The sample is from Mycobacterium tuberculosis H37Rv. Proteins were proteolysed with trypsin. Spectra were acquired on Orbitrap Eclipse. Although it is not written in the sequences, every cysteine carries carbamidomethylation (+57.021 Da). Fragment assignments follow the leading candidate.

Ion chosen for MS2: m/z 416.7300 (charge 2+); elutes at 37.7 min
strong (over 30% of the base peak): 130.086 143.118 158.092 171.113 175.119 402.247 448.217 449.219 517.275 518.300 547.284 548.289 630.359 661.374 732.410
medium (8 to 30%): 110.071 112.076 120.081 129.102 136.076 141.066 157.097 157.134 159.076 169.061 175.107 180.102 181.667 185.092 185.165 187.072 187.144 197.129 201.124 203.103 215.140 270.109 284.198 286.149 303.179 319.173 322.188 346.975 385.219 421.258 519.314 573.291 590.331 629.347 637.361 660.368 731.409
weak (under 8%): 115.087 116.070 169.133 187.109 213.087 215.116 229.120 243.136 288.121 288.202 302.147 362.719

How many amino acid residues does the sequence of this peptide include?
8 residues long.

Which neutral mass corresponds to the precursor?
831.445 Da, obtained as 2 × (m/z − 1.00728).

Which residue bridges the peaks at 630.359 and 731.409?
With a residue mass of 101.048, threonine (T) matches the gap of 101.050.

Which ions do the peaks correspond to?
ion	m/z
y1	175.119
y3	303.179
y4	402.247
y5	517.275
y6	630.359
y7	731.409
b2	203.103
y1-NH3	158.092
y2-NH3	215.116
y3-NH3	286.149
y4-NH3	385.219
b2-H2O	185.092
a2	175.107

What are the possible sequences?
TTIDVAGR (0.99)
Likely also present: VALVEGSR (2+, m/z 415.74): b2 171.113, b3 284.198, y3 319.173, y4 448.217, y5 547.284, y6 660.368